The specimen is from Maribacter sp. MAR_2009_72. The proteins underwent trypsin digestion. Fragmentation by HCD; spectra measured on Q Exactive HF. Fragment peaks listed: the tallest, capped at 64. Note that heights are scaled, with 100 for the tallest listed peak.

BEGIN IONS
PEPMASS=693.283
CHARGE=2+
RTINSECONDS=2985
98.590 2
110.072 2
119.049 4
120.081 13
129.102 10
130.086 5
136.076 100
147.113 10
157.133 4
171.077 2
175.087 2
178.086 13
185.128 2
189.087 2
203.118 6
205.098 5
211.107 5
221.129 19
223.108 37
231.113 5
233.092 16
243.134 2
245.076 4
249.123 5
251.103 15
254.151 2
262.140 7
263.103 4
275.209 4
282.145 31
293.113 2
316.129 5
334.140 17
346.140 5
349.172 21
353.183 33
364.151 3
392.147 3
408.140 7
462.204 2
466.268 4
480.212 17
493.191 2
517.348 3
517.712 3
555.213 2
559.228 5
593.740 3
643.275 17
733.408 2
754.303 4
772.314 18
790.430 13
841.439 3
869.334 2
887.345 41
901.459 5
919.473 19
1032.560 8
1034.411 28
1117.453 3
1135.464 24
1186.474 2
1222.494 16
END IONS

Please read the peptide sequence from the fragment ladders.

Precursor: m/z 693.283; charge: 2+; neutral mass: 1384.551 Da.

We read the y series from the C-terminus, starting from water plus a proton (19.018):
y1 147.113: +128.095 = K
y2 262.140: +115.027 = D
y3 349.172: +87.032 = S
y4 480.212: +131.040 = M
y5 643.275: +163.063 = Y
y6 772.314: +129.039 = E
y7 887.345: +115.031 = D
y8 1034.411: +147.066 = F
y9 1135.464: +101.053 = T
y10 1222.494: +87.030 = S
Subtract the last y ion from the whole peptide (MH+): 163.06 = Y

YSTFDEYMSDK, calculated mass 1384.549 Da, is the peptide that was matched.

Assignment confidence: 99%
Assigned peaks: y1 147.113, y2 262.140, y3 349.172, y4 480.212, y5 643.275, y6 772.314, y7 887.345, y8 1034.411, y8²⁺ 517.712, y9 1135.464, y10 1222.494, b2 251.103, y1-H2O 129.102, y1-NH3 130.086, y4-H2O 462.204, y6-H2O 754.303, y7-H2O 869.334, y9-H2O 1117.453, y9-H2O²⁺ 559.228, b2-H2O 233.092, b3-H2O 334.140, a2 223.108, int. ST-H2O 171.077, int. ST 189.087, int. TF-CO 221.129, int. TF-H2O 231.113, int. DE 245.076, int. TF 249.123, int. FD 263.103, int. EY 293.113, int. TFD-H2O 346.140, int. TFD 364.151, int. FDE 392.147, int. DEY 408.140, int. TFDE 493.191, int. FDEY 555.213, imm F 120.081, imm Y 136.076